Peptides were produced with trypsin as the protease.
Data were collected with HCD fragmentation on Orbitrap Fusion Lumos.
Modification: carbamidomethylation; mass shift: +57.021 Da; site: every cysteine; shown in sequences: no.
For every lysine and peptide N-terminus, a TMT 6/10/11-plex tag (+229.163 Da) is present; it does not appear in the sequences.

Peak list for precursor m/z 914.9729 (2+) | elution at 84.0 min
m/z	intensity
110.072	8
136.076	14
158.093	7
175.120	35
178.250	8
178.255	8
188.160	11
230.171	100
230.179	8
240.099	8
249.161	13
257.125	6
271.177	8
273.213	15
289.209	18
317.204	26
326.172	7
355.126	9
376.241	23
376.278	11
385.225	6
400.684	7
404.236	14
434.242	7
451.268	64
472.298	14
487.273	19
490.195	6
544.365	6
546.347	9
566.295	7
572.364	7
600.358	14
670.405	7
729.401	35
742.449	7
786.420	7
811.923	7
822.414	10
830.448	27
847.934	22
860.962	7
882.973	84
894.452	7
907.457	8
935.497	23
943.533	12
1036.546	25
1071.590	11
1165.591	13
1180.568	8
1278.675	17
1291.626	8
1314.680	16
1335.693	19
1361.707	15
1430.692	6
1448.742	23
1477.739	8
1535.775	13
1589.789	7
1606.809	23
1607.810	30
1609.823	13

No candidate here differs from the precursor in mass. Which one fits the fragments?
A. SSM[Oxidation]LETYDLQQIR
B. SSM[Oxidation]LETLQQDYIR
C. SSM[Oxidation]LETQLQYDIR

B, which is SSM[Oxidation]LETLQQDYIR. The counts of b and y ions that match are 8 for A, 11 for B and 9 for C.

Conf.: 99%
Peak identities:
136.08	immonium Y
158.09	y1-NH3
175.12	y1
230.17	tag ion
271.18	y2-NH3
289.21	a1
317.20	b1
376.24	a2
404.24	b2
434.24	y3-NH3
451.27	y3
487.27	b3-CH4SO
566.30	y4
600.36	b4-CH4SO
729.40	b5-CH4SO
822.41	y6
830.45	b6-CH4SO
882.97	p-CH4SO 2+
894.45	b6
935.50	y7
943.53	b7-CH4SO
1036.55	y8
1071.59	b8-CH4SO
1165.59	y9
1278.68	y10
1314.68	b10-CH4SO
1361.71	y11-CH4SO
1448.74	y12-CH4SO
1477.74	b11-CH4SO